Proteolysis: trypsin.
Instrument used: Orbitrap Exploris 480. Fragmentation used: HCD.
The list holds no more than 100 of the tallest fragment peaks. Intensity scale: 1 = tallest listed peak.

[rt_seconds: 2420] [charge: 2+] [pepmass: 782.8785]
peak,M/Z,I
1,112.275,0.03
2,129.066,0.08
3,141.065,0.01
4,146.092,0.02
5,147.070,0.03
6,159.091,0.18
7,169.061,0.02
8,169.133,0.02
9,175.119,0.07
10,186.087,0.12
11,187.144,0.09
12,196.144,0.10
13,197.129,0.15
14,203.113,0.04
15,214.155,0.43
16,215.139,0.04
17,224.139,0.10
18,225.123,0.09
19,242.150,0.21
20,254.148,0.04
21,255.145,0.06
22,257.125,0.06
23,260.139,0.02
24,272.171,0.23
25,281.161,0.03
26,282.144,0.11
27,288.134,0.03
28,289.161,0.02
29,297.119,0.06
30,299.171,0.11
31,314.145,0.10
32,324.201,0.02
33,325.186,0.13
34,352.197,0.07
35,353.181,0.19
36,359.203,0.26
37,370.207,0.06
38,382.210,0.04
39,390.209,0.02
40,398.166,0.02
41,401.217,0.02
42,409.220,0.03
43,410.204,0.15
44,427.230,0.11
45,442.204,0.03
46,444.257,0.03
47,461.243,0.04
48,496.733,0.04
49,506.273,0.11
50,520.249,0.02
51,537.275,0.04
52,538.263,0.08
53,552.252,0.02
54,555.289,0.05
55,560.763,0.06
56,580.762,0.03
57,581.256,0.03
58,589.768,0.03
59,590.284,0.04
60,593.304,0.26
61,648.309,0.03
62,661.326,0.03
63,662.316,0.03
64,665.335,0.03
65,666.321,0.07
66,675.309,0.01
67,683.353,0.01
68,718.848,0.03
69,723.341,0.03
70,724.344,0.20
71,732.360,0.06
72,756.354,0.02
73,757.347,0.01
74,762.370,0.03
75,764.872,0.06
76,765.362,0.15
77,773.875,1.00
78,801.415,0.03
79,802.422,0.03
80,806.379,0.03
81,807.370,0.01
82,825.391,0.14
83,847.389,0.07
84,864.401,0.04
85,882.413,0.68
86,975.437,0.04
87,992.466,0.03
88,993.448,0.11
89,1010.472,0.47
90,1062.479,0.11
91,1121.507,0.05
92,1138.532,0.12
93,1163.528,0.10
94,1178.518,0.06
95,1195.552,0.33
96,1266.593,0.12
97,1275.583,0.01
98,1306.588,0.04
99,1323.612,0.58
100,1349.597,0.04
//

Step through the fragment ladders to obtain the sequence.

Precursor m/z 782.8785 at 2+ works out to 1563.742 Da neutral mass.

Take water plus a proton (19.018) as the start and read the y series from the C-terminus:
y1 175.119: +156.101 = R
y2 272.171: +97.052 = P
y3 359.203: +87.032 = S
y4 506.273: +147.070 = F
y5 593.304: +87.031 = S
y6 724.344: +131.040 = M
y7 825.391: +101.047 = T
y8 882.413: +57.022 = G
y9 1010.472: +128.059 = Q
y10 1138.532: +128.060 = Q
y11 1195.552: +57.020 = G
y12 1266.593: +71.041 = A
y13 1323.612: +57.019 = G
Taking the last y ion from MH+ leaves 241.14 = a gap, perhaps L/I + Q

b series (read from the N-terminus; start 1.007, a proton):
b2 242.150: +241.143 = a gap, perhaps L/I + Q
b3 299.171: +57.021 = G
b4 370.207: +71.036 = A
b5 427.230: +57.023 = G
b6 555.289: +128.059 = Q
b7 683.353: +128.064 = Q

From these steps alone: (241.143 Da)GAGQQGTMSFSPR.

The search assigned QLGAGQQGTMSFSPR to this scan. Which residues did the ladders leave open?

Gap 241.143 -> QL (241.143)
The peptide's calculated mass is 1563.746 Da.

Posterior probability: 0.99
Annotated peaks: 773.875 [prec-H2O++]; 882.413 [y8]; 1323.612 [y13]; 1010.472 [y9]; 214.155 [a2]; 1195.552 [y11]; 359.203 [y3]; 593.304 [y5]; 272.171 [y2]; 242.150 [b2]; 724.344 [y6]; 353.181 [b4-NH3]; 410.204 [b5-NH3]; 825.391 [y7]; 186.087 [GQ internal]; 1266.593 [y12]; 1138.532 [y10]; 993.448 [y9-NH3]; 427.230 [b5]; 282.144 [b3-NH3]; 506.273 [y4]; 299.171 [b3]; 314.145 [GQQ internal]; 224.139 [b2-H2O]; 225.123 [b2-NH3]; 129.066 [GA internal]; 538.263 [b6-NH3]; 666.321 [b7-NH3]; 175.119 [y1]; 352.197 [b4-H2O]; 560.763 [y10-H2O++]; 257.125 [QQ internal]; 255.145 [y2-NH3]; 370.207 [b4]; 1178.518 [y11-NH3]; 555.289 [b6]; 1121.507 [y10-NH3]; 496.733 [y9-H2O++]; 537.275 [b6-H2O]; 1306.588 [y13-NH3]; 864.401 [y8-H2O]; 281.161 [b3-H2O]; 992.466 [y9-H2O]; 723.341 [b8-NH3]; 718.848 [y14++]; 409.220 [b5-H2O]; 589.768 [y11-NH3++]; 665.335 [b7-H2O]; 1275.583 [b13-H2O]; 683.353 [b7]
Probable second peptide in the scan: TLWTSQDAAEATGGR (2+), giving 215.139 [b2]; 289.161 [y3]; 390.209 [y4]; 401.217 [b3]; 461.243 [y5]; 661.326 [y7]; 732.360 [y8]; 847.389 [y9]; 1062.479 [y11]; 1163.528 [y12]